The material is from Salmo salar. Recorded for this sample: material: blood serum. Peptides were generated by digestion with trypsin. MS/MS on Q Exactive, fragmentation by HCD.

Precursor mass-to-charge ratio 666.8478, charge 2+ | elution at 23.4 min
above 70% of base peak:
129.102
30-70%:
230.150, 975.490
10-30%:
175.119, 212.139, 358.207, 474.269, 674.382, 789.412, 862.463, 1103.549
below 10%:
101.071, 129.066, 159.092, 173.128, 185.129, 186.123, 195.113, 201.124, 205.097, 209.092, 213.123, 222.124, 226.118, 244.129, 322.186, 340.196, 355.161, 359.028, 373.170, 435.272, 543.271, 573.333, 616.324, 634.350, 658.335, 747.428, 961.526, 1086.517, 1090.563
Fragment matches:
- y1, 175.119
- y4, 474.269
- y5, 573.333
- y6, 674.382
- y7, 789.412
- y8, 975.490
- y9, 1103.549
- y10 2+, 616.324
- b2, 230.150
- b3, 358.207
- y9-NH3, 1086.517
- y9-H2O 2+, 543.271
- b2-H2O, 212.139
- b2-NH3, 213.123
- b3-H2O, 340.196
- precursor-NH3 2+, 658.335
- internal-TV-CO, 173.128
- internal-TV, 201.124
- Imm-Q, 101.071
- Imm-W, 159.092
Possible sequences:
  TKQWDTVGLER (near certain)
Chemical formula: C58H93N17O19 | Calculated monoisotopic mass: 1331.6834 Da | Precursor error: -1.7 ppm | Explained intensity: 55% | Bond coverage: 8 of 10 | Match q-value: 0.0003 | Taxon: Salmo salar | Measured neutral mass: 1331.681 Da | Residues whose order the peaks leave open: G8-E10
Probably mixed in: DKEVDITIGSTR (2+, m/z 667.35): b2 244.129, b3 373.170, y6 634.350, y8 862.463, y9 961.526